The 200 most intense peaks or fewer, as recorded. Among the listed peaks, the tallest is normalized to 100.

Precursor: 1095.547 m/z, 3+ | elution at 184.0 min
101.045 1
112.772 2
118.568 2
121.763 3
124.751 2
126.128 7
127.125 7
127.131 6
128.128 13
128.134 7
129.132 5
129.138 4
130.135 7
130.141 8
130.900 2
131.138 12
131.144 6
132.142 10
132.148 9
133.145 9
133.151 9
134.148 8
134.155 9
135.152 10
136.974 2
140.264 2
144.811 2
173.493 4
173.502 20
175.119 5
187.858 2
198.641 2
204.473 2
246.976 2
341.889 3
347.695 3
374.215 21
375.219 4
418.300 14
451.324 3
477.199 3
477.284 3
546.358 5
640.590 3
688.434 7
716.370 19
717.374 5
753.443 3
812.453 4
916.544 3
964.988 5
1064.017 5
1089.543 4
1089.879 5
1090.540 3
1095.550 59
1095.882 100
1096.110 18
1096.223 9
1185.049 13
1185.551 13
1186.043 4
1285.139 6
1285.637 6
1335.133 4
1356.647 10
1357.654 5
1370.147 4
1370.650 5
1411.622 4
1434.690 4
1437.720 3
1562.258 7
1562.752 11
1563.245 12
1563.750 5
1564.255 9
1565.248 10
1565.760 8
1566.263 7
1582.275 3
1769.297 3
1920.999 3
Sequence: [TMTpro]-LQAALDNEAGGRPAMEPGNGSLDLGGDAAGR
How sure: very likely
PTMs: a TMTpro tag on the N-terminus
Chemical formula: C129[13C]7H223N41[15N]2O49S
Monoisotopic mass: 3283.6176 Da
Matched intensity: 71%
Bonds covered: 8 of 30
Taxon: Mus musculus
Neutral mass: 3283.619 Da
Matched peaks:
  126.128 reporter
  127.125 reporter
  127.131 reporter
  128.128 reporter
  128.134 reporter
  129.132 reporter
  129.138 reporter
  130.135 reporter
  130.141 reporter
  131.138 reporter
  131.144 reporter
  132.142 reporter
  132.148 reporter
  133.145 reporter
  133.151 reporter
  134.148 reporter
  134.155 reporter
  135.152 reporter
  175.119 y(1)
  374.215 y(4)
  375.219 y(4) iso1
  418.300 b(1)
  546.358 b(2)
  688.434 b(4)
  716.370 y(8)
  717.374 y(8) iso1
  916.544 b(6)
  964.988 b(16)^2
  1089.543 precursor-18^3
  1089.879 precursor-18^3 iso1
  1095.550 precursor^3
  1095.882 precursor^3 iso1
  1096.223 precursor^3 iso2
  1185.049 y(25)^2
  1185.551 y(25)^2 iso1
  1186.043 y(25)^2 iso2
  1285.139 b(23)^2
  1285.637 b(23)^2 iso1
  1356.647 y(15)
  1357.654 y(15) iso1
  1370.147 y(29)^2
  1370.650 y(29)^2 iso1

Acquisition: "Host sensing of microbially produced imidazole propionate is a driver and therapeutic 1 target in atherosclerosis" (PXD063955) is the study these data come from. Sampled organism(s): Mus musculus. The protease here was trypsin. The instrument in this experiment was Orbitrap Fusion; ions were fragmented by HCD.